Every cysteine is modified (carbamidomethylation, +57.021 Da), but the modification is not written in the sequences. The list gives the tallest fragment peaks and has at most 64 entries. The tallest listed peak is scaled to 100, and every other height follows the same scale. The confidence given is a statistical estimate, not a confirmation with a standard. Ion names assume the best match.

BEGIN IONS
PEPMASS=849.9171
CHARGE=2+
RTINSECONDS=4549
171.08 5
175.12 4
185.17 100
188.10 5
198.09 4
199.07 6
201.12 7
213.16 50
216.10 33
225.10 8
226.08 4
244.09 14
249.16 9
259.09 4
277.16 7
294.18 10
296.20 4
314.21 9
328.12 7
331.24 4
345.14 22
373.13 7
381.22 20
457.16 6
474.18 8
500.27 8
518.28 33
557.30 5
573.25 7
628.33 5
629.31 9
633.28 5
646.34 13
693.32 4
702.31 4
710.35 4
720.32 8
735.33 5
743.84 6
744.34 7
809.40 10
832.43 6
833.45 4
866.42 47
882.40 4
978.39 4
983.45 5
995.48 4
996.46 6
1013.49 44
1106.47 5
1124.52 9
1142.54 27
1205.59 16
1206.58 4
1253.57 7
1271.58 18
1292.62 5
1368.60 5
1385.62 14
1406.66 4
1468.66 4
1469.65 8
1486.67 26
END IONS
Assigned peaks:
294.18	y2 +FK
381.22	y3 +S
518.28	y4 +H
646.34	y5 +Q
809.40	y6 +Y
866.42	y7 +G
1013.49	y8 +F
1142.54	y9 +E
1271.58	y10 +E
1385.62	y11 +N
693.32	y11²⁺
1486.67	y12 +T
743.84	y12²⁺
213.16	b2 +LV
314.21	b3 +T
557.30	b5 +NE
277.16	y2-NH3
500.27	y4-H2O
628.33	y5-H2O
629.31	y5-NH3
995.48	y8-H2O
996.46	y8-NH3
1124.52	y9-H2O
1253.57	y10-H2O
1368.60	y11-NH3
1468.66	y12-H2O
1469.65	y12-NH3
735.33	y12-NH3²⁺
296.20	b3-H2O
185.17	a2
188.10	TN-CO internal
198.09	TN-H2O internal
201.12	VT internal
216.10	TN internal
225.10	HS internal
226.08	NE-H2O internal
244.09	NE internal
259.09	EE internal
345.14	TNE internal
474.18	TNEE internal
744.34	y12²⁺+i
Top candidate: LVTNEEFGYQHSFK
Match probability: 0.99
Chemical formula: C78H111N19O24 | Error: +8.7 ppm | Intensity explained: 83% | Bond coverage: 11 of 13 | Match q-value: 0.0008 | Peptide ends: one end was not made by the enzyme | Stretches of unproven order: L1-V2, F13-K14

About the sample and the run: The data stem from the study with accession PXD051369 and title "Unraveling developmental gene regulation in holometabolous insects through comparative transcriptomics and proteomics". Derived from Bombyx mori. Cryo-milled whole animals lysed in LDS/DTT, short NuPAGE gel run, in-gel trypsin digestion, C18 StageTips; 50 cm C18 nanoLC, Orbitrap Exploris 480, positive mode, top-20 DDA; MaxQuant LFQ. The sample: material: whole animal; time: egg, freshly laid (white); stage: egg. Proteolysis: trypsin. For these measurements the instrument was Orbitrap Exploris 480 and fragmentation was done by HCD.